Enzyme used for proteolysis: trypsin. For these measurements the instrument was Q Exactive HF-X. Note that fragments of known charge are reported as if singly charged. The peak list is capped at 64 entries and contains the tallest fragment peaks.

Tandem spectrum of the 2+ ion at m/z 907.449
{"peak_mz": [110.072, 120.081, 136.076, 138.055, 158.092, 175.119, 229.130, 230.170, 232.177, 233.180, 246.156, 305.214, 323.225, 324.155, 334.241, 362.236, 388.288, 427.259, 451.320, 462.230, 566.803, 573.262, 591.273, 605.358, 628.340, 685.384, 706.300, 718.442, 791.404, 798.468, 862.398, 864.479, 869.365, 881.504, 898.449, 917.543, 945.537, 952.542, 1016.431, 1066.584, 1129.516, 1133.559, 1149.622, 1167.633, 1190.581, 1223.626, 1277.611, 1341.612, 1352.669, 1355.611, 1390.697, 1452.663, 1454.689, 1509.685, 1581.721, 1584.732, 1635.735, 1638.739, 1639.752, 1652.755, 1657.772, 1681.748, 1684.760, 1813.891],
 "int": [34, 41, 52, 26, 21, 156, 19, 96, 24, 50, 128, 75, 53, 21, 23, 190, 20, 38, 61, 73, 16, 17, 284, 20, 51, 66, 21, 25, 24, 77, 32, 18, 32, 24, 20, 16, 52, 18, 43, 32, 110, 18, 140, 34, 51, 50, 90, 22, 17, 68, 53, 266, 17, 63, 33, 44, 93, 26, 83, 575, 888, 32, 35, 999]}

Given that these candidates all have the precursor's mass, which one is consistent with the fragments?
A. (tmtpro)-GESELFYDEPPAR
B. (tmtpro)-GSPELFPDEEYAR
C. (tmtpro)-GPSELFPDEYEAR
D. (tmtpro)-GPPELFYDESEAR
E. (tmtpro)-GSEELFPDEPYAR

The answer is D. Matching b and y ions: 5 for A, 5 for B, 6 for C, 16 for D and 5 for E.

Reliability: firm, 99%
Matched peaks:
120.081: immonium F
136.076: immonium Y
158.092: y(1)-NH3+
175.119: y(1)+
229.130: y(2)-NH3+
246.156: y(2)+
305.214: whole tag
324.155: int PPE
334.241: a(1)+
362.236: b(1)+
462.230: y(4)+
573.262: y(5)-H2O+
591.273: y(5)+
685.384: b(4)+
706.300: y(6)+
798.468: b(5)+
869.365: y(7)+
898.449: precursor-H2O++
917.543: a(6)+
945.537: b(6)+
1016.431: y(8)+
1129.516: y(9)+
1223.626: b(8)+
1352.669: b(9)+
1355.611: y(11)+
1452.663: y(12)+
1813.891: precursor+